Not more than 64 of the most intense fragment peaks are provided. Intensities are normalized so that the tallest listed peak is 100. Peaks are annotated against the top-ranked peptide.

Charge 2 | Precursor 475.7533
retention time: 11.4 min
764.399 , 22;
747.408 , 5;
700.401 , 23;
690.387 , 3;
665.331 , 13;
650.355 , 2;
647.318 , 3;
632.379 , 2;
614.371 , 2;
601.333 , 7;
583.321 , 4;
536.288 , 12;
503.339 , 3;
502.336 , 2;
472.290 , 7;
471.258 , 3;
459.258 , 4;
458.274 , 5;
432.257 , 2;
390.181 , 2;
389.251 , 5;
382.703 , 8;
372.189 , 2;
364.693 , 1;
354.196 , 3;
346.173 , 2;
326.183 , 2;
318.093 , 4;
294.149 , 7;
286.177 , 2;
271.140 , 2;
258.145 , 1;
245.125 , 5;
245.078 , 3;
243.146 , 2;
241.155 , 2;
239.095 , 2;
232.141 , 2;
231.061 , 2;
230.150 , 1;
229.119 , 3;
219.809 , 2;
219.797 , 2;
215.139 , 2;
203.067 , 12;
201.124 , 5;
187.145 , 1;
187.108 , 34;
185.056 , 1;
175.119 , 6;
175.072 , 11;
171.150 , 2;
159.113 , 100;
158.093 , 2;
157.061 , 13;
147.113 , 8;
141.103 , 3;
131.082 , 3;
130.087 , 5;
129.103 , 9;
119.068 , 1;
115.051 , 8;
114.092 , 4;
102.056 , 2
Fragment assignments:
147.113: y(1) +K
294.149: y(2) +M[Oxidation]
536.288: y(3) +K[GG]
665.331: y(4) +E
764.399: y(5) +V
382.703: y(5)^2+
187.108: b(2) +SV
286.177: b(3) +V
129.103: y(1)-H2O
130.087: y(1)-NH3
230.150: y(2)-CH4SO
472.290: y(3)-CH4SO
601.333: y(4)-CH4SO
647.318: y(4)-H2O
700.401: y(5)-CH4SO
159.113: a(2)
201.124: internal VE-CO
229.119: internal VE
372.189: internal EK[GG]
390.181: internal K[GG]M[Oxidation]
471.258: internal VEK[GG]
102.056: imm(E)
Assignment: SVVEK[GG]M[Oxidation]K
P(correct): 0.99
Formula: C39H71N11O14S; Intensity explained: 66%; Bond coverage: 5 of 6; Source protein: Checkpoint protein HUS1 (HUS1, O60921); Position in protein: 168-174

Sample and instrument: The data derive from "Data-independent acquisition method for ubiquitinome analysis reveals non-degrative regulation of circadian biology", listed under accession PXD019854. The material is from Homo sapiens. Sample details: strain: U2OS; material: cells; treatment: MG132 (proteasome inhibitor); dose: 10 µM; time: 4 h; medium: DMEM with 10% fetal bovine serum; extract: diGly (K-ε-GG) antibody enrichment; fraction: pool P2. Enzyme: trypsin. MS/MS on Q Exactive, fragmentation by HCD.